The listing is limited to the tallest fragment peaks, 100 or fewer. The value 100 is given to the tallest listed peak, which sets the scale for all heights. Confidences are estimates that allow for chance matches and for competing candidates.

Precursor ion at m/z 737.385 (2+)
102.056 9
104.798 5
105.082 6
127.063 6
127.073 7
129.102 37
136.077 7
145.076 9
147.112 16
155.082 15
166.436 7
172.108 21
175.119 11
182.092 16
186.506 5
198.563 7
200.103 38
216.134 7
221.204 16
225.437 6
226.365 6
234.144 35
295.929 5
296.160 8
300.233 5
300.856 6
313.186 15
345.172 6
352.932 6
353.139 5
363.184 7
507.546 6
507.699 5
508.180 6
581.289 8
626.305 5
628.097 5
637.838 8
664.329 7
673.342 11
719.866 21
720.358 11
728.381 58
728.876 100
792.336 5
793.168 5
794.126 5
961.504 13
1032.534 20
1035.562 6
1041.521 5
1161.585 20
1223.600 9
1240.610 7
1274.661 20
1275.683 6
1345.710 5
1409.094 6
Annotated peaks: 147.112: y1; 234.144: y2; 363.184: y3; 961.504: y8; 1032.534: y9; 1161.585: y10; 581.289: y10^2; 1274.661: y11; 637.838: y11^2; 1345.710: y12; 200.103: b2; 313.186: b3; 1240.610: b11; 664.329: b12^2; 129.102: y1-H2O; 216.134: y2-H2O; 345.172: y3-H2O; 182.092: b2-H2O; 296.160: b3-NH3; 1223.600: b11-NH3; 172.108: a2; 728.381: precursor-H2O^2; 728.876: precursor-NH3^2; 102.056: immonium E
Match: QALEASNRIQESK
Estimated confidence: high
Modified residues: none; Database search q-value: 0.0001; From protein: Desmoplakin (DSP, P15924); Protein positions: 1790-1802; Taxon: Homo sapiens

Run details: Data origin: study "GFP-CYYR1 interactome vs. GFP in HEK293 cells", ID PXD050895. Taxonomy: Homo sapiens. Recorded for this sample: strain: HEK293; material: cell lysate; extract: GFP-Trap affinity pull-down. Digestion: trypsin. Acquisition details: instrument Q Exactive HF-X, fragmentation HCD.